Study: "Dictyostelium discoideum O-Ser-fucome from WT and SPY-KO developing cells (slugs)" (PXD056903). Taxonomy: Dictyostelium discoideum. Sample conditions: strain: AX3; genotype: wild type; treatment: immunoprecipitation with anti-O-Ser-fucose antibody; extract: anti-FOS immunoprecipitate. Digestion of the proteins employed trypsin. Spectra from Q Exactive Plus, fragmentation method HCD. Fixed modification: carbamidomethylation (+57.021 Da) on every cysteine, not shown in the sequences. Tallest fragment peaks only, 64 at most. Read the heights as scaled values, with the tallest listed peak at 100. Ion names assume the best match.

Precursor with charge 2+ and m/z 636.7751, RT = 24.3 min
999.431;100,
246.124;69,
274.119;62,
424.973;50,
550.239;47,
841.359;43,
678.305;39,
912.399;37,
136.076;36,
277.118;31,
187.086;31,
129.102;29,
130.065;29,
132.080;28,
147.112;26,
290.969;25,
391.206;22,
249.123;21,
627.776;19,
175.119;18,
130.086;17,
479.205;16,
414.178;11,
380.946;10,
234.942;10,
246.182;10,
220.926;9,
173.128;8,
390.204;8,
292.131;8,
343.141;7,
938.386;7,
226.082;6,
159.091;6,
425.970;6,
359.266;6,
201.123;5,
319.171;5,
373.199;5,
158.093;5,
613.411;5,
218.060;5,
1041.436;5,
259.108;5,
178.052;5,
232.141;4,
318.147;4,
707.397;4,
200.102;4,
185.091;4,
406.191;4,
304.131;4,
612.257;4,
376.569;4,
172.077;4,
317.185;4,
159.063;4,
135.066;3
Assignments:
- immonium Y, 136.076
- y1-NH3, 158.093
- immonium W, 159.091
- y1, 175.119
- int QA, 200.102
- y2, 232.141
- a2, 246.124
- b2, 274.119
- int YQ, 292.131
- y3, 319.171
- b3-H2O, 343.141
- b4-H2O, 414.178
- y4, 479.205
- y5, 550.239
- prec-H2O 2+, 627.776
- y6, 678.305
- y7, 841.359
- y8, 912.399
- y9, 999.431
Likeliest peptide: SWSAYQACSGR [almost certain, 99%]
Modifications: only the fixed ones; Elemental formula: C53H77N17O18S; Theoretical neutral mass: 1271.5353 Da; Error: +0.3 ppm; Matched intensity: 53%; Bonds covered: 9 of 10; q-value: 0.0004; Source protein: Probable cytochrome b-c1 complex subunit 6 (uqcrh, Q1ZXP3); Neutral mass: 1271.536 Da; Order not fixed by the main ion series: S1-W2